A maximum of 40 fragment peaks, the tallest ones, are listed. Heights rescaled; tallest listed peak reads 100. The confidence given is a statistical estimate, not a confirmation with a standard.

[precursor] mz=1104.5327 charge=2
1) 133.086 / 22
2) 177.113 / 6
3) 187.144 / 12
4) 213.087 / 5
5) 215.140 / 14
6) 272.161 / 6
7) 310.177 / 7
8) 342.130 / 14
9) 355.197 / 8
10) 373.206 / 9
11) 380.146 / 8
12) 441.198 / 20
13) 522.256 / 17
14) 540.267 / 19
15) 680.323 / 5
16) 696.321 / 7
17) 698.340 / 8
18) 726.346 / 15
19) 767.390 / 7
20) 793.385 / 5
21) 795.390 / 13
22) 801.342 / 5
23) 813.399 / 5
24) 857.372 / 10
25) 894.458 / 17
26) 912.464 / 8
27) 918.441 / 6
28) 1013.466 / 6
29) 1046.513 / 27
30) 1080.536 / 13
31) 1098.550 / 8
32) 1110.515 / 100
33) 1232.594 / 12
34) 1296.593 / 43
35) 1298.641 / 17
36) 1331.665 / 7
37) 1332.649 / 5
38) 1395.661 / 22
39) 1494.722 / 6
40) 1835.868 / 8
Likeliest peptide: TLGTPDEVVWPGVTSM[Oxidation]PDYK (confidence 99%)
Mods: oxidation on M16 | Elemental formula: C99H150N22O33S | Mass error: +2.4 ppm | Share of listed intensity explained: 84% | Organism: Homo sapiens | Precursor neutral mass: 2207.051 Da | Residues the ladder does not order: T1-L2, P5-E7, G12-V13, T14-M16, P17-D18, Y19-K20
Peak annotations: 187.144 a2; 213.087 internal-PD; 215.140 b2; 272.161 b3; 310.177 y2; 342.130 internal-PDE; 355.197 b4-H2O; 373.206 b4; 441.198 internal-PDEV; 522.256 y4; 540.267 internal-PDEVV; 696.321 b7-H2O; 698.340 y12++; 726.346 internal-PDEVVW; 795.390 b8-H2O; 813.399 b8; 857.372 y7; 894.458 b9-H2O; 912.464 b9; 1013.466 y9; 1046.513 y10-CH4SO; 1080.536 b10-H2O; 1098.550 b10; 1110.515 y10; 1232.594 y11-CH4SO; 1296.593 y11; 1331.665 y12-CH4SO; 1395.661 y12; 1494.722 y13; 1835.868 y16

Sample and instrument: Organism of origin: Homo sapiens. Recorded for this sample: extract: multidrug inhibitor bead kinase enrichment; method: 2 m monolithic silica-C18 column, Q Exactive. The protease used was trypsin. Spectra were acquired by HCD fragmentation.